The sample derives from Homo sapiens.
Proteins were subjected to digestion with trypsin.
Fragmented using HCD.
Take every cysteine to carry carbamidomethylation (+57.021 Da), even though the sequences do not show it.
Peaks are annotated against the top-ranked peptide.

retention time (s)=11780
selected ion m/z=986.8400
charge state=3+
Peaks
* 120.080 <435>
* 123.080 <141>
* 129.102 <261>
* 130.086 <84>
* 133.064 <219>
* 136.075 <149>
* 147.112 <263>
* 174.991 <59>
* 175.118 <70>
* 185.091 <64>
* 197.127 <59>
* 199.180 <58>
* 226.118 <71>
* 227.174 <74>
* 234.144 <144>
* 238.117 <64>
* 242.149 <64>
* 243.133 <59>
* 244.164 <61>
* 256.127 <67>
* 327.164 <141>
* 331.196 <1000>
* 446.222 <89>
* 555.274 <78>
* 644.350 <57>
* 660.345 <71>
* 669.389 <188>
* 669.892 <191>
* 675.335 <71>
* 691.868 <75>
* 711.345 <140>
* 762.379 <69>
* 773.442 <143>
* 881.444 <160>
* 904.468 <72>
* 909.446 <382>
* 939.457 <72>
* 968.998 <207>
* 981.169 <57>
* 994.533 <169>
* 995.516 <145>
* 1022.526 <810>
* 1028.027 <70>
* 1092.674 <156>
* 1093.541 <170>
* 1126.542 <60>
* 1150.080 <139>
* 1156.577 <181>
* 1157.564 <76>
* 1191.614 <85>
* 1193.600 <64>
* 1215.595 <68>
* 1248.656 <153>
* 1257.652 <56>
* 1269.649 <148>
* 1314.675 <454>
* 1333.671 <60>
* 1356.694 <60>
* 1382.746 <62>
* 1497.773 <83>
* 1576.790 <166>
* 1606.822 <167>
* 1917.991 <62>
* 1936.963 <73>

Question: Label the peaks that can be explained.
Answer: 120.080 Imm-F | 129.102 y1-H2O | 130.086 y1-NH3 | 147.112 y1 | 185.091 internal PS | 199.180 internal LL-CO | 227.174 internal LL | 234.144 y2 | 256.127 b4-NH3++ | 327.164 internal PSAA | 331.196 y3 | 446.222 y4 | 555.274 internal PSAALD | 660.345 y6 | 675.335 b5 | 691.868 y12++ | 762.379 b6 | 773.442 y7 | 881.444 a7 | 904.468 y8 | 909.446 b7 | 968.998 y18++ | 981.169 parent-NH3+++ | 994.533 a8 | 1022.526 b8 | 1028.027 b18++ | 1093.541 b19++ | 1150.080 b20++ | 1156.577 y10 | 1191.614 b21-H2O++ | 1248.656 b22-NH3++ | 1269.649 y11 | 1314.675 b23++ | 1382.746 y12 | 1497.773 y13 | 1576.790 b14 | 1917.991 b17

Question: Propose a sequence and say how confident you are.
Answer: LREEFSFIPSAALDLLDHMLTLDPSK
Confidence: almost certain
Other contenders: none close

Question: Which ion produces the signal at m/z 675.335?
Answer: m/z 675.335 is assigned as b5, that is, the first 5 residues (LREEF), charge 1+.

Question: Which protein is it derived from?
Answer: Cyclin-dependent kinase 12 (CDK12, Q9NYV4), residues 982 to 1007.

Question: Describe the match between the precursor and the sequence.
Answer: Since the calculated m/z is 986.8476, the error works out to -7.7 ppm.

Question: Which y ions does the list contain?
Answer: y1, y2, y3, y4, y6, y7, y8, y10, y11, y12, y13 and y18.